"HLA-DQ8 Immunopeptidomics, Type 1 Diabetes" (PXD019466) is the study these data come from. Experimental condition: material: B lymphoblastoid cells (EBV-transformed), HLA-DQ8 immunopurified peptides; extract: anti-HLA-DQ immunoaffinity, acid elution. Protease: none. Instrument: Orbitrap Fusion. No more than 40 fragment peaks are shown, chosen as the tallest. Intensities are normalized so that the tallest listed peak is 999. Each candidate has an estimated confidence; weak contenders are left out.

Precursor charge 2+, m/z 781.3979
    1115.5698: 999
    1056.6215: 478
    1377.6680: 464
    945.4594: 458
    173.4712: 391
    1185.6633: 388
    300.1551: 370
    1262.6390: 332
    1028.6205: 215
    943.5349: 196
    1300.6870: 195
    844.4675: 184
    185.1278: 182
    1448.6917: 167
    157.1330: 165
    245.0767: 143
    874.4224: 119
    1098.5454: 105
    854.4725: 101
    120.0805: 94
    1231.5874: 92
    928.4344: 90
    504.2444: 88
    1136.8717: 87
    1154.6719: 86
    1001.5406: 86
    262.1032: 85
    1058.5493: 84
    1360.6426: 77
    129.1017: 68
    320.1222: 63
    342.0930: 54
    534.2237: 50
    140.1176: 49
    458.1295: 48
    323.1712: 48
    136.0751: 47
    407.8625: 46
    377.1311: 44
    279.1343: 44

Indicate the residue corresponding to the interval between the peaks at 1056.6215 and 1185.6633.
Taking the difference yields 129.0418, in agreement with glutamate (E), residue mass 129.0426.

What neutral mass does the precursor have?
Applying (m/z − 1.00728) × 2 yields 1560.781 Da.

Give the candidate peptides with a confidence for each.
IADFGLARVIEDNE
Conf.: very high

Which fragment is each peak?
120.0805	immonium F
157.1330	a2
185.1278	b2
245.0767	y2-NH3
262.1032	y2
300.1551	b3
320.1222	internal DFG
377.1311	y3
504.2444	b5
844.4675	b8
874.4224	y7
928.4344	y8-NH3
943.5349	b9
945.4594	y8
1028.6205	a10
1056.6215	b10
1058.5493	y9
1098.5454	y10-NH3
1115.5698	y10
1185.6633	b11
1262.6390	y11
1300.6870	b12
1360.6426	y12-NH3
1377.6680	y12
1448.6917	y13

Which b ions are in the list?
b2, b3, b5, b8, b9, b10, b11 and b12.

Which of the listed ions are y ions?
y2, y3, y7, y8, y9, y10, y11, y12 and y13.

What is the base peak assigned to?
The ion y10 gives the peak at m/z 1115.5698; it corresponds to the last 10 residues (GLARVIEDNE), charge 1+.

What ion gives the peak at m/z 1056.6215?
The ion b10 accounts for m/z 1056.6215: the first 10 residues (IADFGLARVI), charge 1+.